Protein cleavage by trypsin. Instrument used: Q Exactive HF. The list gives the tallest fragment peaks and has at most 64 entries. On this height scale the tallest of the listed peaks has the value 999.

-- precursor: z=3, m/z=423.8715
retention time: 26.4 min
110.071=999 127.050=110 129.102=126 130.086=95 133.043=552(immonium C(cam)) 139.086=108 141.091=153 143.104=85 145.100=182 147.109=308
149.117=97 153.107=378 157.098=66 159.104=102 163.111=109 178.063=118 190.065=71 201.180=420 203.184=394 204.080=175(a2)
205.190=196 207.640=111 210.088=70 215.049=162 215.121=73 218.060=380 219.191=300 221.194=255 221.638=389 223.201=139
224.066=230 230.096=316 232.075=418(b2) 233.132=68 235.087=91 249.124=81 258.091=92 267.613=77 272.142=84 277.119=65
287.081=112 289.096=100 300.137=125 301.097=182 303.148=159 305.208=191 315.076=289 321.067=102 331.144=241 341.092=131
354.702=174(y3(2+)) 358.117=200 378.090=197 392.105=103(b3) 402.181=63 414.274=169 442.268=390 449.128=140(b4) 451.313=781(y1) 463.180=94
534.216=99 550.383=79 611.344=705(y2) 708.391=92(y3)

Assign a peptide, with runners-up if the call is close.
AC(+57.02)C(+57.02)GIPC(+57.02)K(+304.21), 0.99

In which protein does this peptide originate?
Collagen alpha-3(VI) chain (A0A8C2RV80), residues 2017 to 2024; number of other genes with the same peptide: 9.

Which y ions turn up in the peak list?
y1, y2 and y3.